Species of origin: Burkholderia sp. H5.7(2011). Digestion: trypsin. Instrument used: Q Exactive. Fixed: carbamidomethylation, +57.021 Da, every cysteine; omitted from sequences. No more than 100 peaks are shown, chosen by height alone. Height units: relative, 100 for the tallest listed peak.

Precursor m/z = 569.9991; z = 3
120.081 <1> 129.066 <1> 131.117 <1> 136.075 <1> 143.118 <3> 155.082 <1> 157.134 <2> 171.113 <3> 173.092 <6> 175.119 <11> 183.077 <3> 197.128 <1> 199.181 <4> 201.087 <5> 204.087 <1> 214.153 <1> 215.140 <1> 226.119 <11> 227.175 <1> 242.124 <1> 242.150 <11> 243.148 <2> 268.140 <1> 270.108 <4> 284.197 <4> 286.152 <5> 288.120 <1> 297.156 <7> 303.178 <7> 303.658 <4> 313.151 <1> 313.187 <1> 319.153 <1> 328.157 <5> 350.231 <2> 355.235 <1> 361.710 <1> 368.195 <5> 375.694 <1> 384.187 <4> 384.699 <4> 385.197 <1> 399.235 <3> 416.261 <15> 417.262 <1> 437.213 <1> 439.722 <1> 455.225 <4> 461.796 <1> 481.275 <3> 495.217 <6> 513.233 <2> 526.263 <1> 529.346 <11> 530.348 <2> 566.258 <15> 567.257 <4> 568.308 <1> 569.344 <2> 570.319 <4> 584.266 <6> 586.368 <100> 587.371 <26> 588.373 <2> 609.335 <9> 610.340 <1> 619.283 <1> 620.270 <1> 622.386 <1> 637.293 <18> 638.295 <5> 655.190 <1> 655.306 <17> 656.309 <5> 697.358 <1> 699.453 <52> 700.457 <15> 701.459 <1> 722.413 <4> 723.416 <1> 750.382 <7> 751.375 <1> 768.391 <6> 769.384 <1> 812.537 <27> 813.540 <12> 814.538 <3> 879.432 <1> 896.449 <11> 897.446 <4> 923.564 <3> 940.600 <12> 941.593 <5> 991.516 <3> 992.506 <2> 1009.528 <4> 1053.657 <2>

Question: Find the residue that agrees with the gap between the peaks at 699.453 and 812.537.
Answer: Gap of 113.084 observed, consistent with residue mass 113.084 for leucine or isoleucine (L/I).

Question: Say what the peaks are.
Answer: y1 175.12 | y2 303.18 | y3 416.26 | y4 529.35 | y5 586.37 | y6 699.45 | y6++ 350.23 | y7 812.54 | y8 940.60 | b2 201.09 | b3 288.12 | b5 513.23 | b6 584.27 | b7 655.31 | b8 768.39 | b9 896.45 | b10 1009.53 | y2-NH3 286.15 | y3-NH3 399.24 | y8-NH3 923.56 | b2-H2O 183.08 | b3-H2O 270.11 | b5-H2O 495.22 | b6-H2O 566.26 | b7-H2O 637.29 | b8-H2O 750.38 | b10-H2O 991.52 | b10-NH3 992.51 | a2 173.09 | int LG-CO 143.12 | int LG 171.11 | int LL-CO 199.18 | int PQ 226.12 | int LL 227.18 | int LQ 242.15 | int LLG 284.20 | int PQA 297.16 | int SPQ 313.15 | int ALQ 313.19 | int LQL 355.24 | int PQAA 368.20 | int ASPQ 384.19 | int PQAAL 481.28 | int PQAALQ 609.34 | y3 isotope 417.26 | y4 isotope 530.35 | b6-H2O isotope 567.26 | y5 isotope 587.37 | y5 2nd isotope 588.37 | int PQAALQ isotope 610.34 | b7-H2O isotope 638.30 | b7 isotope 656.31 | y6 isotope 700.46 | y6 2nd isotope 701.46 | y7 isotope 813.54 | y7 2nd isotope 814.54 | b9 isotope 897.45

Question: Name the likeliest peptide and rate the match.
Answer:
1. EASPQAALQLLGLLQR (confidence 0.99)